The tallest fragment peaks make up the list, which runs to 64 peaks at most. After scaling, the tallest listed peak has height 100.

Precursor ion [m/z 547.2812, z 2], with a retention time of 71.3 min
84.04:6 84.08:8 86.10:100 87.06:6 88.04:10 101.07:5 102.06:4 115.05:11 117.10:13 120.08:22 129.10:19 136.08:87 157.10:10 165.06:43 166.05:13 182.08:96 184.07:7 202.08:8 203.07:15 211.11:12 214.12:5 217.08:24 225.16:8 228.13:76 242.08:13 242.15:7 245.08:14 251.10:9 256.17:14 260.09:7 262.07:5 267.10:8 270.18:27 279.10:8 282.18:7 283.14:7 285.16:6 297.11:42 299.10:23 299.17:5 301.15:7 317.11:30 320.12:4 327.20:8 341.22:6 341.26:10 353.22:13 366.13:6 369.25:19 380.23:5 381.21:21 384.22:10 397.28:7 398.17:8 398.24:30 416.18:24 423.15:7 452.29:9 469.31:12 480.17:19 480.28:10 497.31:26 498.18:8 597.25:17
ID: VQIGVVGGSDY - confident, 99%
Modified residues: none; Precursor error: +2.5 ppm; Bonds covered: 7 of 10; From protein: Phosphomannomutase 1 (PMM1, Q92871); Location: 46-56; Measured neutral mass: 1092.548 Da; Order not fixed by the main ion series: V1-Q2, G7-S9
Fragment assignments: immonium Q-17 = 84.04, immonium L/I = 86.10, GG-28 internal = 87.06, immonium D = 88.04, immonium Q = 101.07, GG internal = 115.05, GV-28 internal = 129.10, immonium Y = 136.08, GV internal = 157.10, y1 = 182.08, GGS-18 internal = 184.07, GGS internal = 202.08, SD internal = 203.07, b2-17 = 211.11, VGG internal = 214.12, b2 = 228.13, GSD-18 internal = 242.08, QI internal = 242.15, GVV internal = 256.17, GSD internal = 260.09, IGV internal = 270.18, y2-18 = 279.10, y2 = 297.11, QIG internal = 299.17, VGGS internal = 301.15, GGSD internal = 317.11, b3 = 341.22, y3-18 = 366.13, IGVV internal = 369.25, b4-18 = 380.23, b4-17 = 381.21, b4 = 398.24, y4-18 = 423.15, a5 = 469.31, y5-18 = 480.17, b5-17 = 480.28, b5 = 497.31, y5 = 498.18, y6 = 597.25

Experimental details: The sample was obtained from Homo sapiens. Sample conditions: extract: MHC class I immunoprecipitated peptides. Enzyme: none (no digestion step). The instrument was orbitrap.